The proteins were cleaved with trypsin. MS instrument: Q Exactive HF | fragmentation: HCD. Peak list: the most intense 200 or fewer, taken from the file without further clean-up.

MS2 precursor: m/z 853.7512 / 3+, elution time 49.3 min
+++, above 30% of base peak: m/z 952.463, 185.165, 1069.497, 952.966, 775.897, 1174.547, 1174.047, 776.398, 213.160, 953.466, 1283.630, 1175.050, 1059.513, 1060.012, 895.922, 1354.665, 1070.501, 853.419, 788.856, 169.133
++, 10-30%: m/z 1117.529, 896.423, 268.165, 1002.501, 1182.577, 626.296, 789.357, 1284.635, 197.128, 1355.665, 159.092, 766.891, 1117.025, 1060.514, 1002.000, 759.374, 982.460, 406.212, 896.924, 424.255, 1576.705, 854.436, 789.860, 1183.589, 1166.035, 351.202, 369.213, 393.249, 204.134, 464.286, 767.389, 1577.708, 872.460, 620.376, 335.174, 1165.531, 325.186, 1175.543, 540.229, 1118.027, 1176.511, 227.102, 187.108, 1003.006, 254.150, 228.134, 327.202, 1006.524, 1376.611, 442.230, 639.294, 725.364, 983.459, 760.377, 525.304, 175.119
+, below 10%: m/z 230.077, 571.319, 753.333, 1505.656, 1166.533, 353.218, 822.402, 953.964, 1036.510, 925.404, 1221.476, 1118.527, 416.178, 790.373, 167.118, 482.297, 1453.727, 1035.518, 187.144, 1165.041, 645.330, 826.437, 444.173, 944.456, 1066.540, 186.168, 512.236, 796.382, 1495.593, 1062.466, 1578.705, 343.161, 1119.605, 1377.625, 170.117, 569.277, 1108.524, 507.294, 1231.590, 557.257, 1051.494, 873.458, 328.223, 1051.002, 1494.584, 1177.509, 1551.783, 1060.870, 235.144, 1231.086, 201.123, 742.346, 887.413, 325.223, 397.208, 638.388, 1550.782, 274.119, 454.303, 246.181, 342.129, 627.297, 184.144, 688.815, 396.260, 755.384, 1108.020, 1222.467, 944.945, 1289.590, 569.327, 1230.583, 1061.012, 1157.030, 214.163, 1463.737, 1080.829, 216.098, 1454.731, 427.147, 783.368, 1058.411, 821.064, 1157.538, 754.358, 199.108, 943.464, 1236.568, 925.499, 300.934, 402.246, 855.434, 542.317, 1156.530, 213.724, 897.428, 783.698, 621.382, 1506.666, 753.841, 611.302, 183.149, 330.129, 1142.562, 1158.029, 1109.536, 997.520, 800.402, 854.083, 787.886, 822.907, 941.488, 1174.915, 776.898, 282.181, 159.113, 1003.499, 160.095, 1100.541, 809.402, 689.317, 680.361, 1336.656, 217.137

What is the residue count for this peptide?
A total of 22 residues.

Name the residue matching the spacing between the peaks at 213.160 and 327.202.
The observed gap, 114.042, agrees with the residue mass of asparagine (N), 114.043.

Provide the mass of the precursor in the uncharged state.
2558.232 Da = 3 × (m/z − 1.00728).

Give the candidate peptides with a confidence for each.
{"VLNDDVLK[hydroxyisobutyryl]AESLNHEC[Carbamidomethyl]GADFVK": 0.90}

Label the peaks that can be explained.
* 246.181 = y2
* 393.249 = y3
* 197.128 = y3^2+
* 925.404 = y8
* 1062.466 = y9
* 1176.511 = y10
* 1289.590 = y11
* 688.815 = y12^2+
* 1505.656 = y13
* 753.333 = y13^2+
* 1576.705 = y14
* 788.856 = y14^2+
* 895.922 = y15^2+
* 952.463 = y16^2+
* 1002.000 = y17^2+
* 1059.513 = y18^2+
* 1117.025 = y19^2+
* 1174.047 = y20^2+
* 1230.583 = y21^2+
* 213.160 = b2
* 327.202 = b3
* 442.230 = b4
* 557.257 = b5
* 887.413 = y15-NH3^2+
* 943.464 = y16-H2O^2+
* 1051.002 = y18-NH3^2+
* 1108.020 = y19-H2O^2+
* 1165.041 = y20-H2O^2+
* 1165.531 = y20-NH3^2+
* 540.229 = b5-NH3
* 639.294 = b6-NH3
* 809.402 = b14-NH3^2+
* 982.460 = b17-NH3^2+
* 185.165 = a2
* 201.123 = int SL
* 228.134 = int LN
* 230.077 = int ND
* 328.223 = int LK[hydroxyisobutyryl]
* 330.129 = int DDV
* 343.161 = int LND
* 444.173 = int NDDV
* 542.317 = int DVLK[hydroxyisobutyryl]
* 186.168 = a2 isotope
* 214.163 = b2 isotope
* 689.317 = y12^2+ isotope
* 753.841 = y13^2+ isotope
* 789.357 = y14^2+ isotope
* 789.860 = y14^2+ 2nd isotope
* 896.423 = y15^2+ isotope
* 896.924 = y15^2+ 2nd isotope
* 897.428 = y15^2+ 3rd isotope
* 952.966 = y16^2+ isotope
* 953.466 = y16^2+ 2nd isotope
* 953.964 = y16^2+ 3rd isotope
* 1002.501 = y17^2+ isotope
* 1003.006 = y17^2+ 2nd isotope
* 1003.499 = y17^2+ 3rd isotope
* 1060.012 = y18^2+ isotope
* 1060.514 = y18^2+ 2nd isotope
* 1061.012 = y18^2+ 3rd isotope
* 1108.524 = y19-H2O^2+ isotope
* 1117.529 = y19^2+ isotope
* 1118.027 = y19^2+ 2nd isotope
* 1118.527 = y19^2+ 3rd isotope
* 1166.035 = y20-NH3^2+ isotope
* 1166.533 = y20-NH3^2+ 2nd isotope
* 1174.547 = y20^2+ isotope
* 1175.050 = y20^2+ 2nd isotope
* 1175.543 = y20^2+ 3rd isotope
* 1177.509 = y10 isotope
* 1231.086 = y21^2+ isotope
* 1231.590 = y21^2+ 2nd isotope
* 1506.666 = y13 isotope
* 1577.708 = y14 isotope
* 1578.705 = y14 2nd isotope